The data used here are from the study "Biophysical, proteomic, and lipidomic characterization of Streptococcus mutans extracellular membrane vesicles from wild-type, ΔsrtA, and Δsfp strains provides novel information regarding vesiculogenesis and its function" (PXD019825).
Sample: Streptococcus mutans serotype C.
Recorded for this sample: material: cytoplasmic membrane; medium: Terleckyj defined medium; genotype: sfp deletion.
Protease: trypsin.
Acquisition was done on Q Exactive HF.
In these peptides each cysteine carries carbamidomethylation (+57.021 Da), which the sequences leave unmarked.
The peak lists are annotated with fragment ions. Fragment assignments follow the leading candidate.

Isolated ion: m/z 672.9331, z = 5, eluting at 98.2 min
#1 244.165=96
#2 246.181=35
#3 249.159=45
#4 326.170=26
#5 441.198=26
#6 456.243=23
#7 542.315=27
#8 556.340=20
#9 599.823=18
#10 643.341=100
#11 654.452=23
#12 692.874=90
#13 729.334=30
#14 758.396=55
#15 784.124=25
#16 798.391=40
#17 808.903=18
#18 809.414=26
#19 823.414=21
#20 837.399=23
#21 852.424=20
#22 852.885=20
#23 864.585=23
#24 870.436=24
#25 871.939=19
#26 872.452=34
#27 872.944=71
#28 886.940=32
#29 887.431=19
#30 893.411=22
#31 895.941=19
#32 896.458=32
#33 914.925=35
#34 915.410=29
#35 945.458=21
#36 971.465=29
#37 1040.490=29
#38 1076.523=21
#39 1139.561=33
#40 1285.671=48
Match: none found
Measured neutral mass: 3359.629 Da